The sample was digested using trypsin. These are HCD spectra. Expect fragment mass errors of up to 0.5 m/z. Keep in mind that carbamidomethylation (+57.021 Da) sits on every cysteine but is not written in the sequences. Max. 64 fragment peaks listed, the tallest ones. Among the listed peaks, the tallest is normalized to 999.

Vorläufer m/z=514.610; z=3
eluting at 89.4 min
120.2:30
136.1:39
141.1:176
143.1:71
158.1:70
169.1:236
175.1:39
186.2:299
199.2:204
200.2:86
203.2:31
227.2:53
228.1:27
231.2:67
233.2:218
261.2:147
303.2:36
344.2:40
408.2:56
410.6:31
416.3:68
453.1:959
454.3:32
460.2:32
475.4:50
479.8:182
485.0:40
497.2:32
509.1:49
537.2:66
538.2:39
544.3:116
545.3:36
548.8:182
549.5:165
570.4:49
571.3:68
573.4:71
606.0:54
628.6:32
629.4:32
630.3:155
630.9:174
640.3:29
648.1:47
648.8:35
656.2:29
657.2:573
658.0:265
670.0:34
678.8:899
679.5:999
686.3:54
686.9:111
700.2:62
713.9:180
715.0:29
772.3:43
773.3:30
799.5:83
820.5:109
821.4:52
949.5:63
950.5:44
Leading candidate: ANPYFEYLQIRK [99%]
Molecular formula: C73H108N18O19; Backbone bonds with an ion: 9 of 11; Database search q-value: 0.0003; Measured neutral mass: 1540.808 Da
Identified fragments: 120.2 immonium F, 136.1 immonium Y, 158.1 a2, 169.1 b2-NH3, 186.2 b2, 303.2 y2, 416.3 y3, 453.1 y10^3, 475.4 y7^2, 544.3 y4, 545.3 y4 isotope, 548.8 y8^2, 630.3 y9^2, 657.2 y5, 658.0 y5 isotope, 678.8 y10^2, 820.5 y6, 821.4 y6 isotope, 949.5 y7, 950.5 y7 isotope